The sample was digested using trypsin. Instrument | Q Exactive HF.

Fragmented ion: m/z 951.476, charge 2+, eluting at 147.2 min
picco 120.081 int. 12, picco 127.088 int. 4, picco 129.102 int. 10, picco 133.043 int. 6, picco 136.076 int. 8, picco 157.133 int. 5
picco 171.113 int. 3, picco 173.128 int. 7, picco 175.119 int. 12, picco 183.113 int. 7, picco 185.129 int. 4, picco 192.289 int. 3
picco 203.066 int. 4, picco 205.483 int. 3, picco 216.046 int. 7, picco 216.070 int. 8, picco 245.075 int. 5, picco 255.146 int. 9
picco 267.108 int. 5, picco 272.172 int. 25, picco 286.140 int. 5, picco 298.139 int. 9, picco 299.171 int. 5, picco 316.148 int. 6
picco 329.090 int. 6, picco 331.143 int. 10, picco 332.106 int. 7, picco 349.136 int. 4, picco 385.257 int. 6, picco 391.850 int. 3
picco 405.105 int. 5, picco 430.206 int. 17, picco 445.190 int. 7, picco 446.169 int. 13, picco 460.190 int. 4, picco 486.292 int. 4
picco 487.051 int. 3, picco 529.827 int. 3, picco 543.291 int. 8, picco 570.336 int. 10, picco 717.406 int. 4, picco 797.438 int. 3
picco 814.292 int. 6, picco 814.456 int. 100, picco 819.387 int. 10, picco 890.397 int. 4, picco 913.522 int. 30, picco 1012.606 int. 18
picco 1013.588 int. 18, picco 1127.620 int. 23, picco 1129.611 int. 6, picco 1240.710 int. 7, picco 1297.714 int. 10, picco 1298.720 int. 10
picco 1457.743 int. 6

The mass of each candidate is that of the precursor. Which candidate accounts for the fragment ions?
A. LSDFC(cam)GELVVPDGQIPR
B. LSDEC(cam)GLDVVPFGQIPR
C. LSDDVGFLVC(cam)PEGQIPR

B fits best. Per candidate, the matched b and y ions number 5 for A, 14 for B and 5 for C.

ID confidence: near certain
Assigned peaks:
y7 814.46
y8 913.52
y2 272.17
y10 1127.62
y9 1012.61
internal-PFGQ 430.21
internal-C(cam)GLD 446.17
imm F 120.08
y1 175.12
internal-C(cam)GL 331.14
y5 570.34
y12 iso1 1298.72
y12 1297.71
y2-NH3 255.15
b3-H2O 298.14
internal-PFGQI 543.29
internal-SDE 332.11
b4 445.19
a2 173.13
y11 1240.71
b2-H2O 183.11
y13 1457.74
imm C(cam) 133.04
b3 316.15
y3 385.26
internal-DEC(cam) 405.11
internal-DE 245.08
internal-GQI 299.17
internal-GLD 286.14
internal-SD 203.07
y6 717.41
internal-GL 171.11
y7-NH3 797.44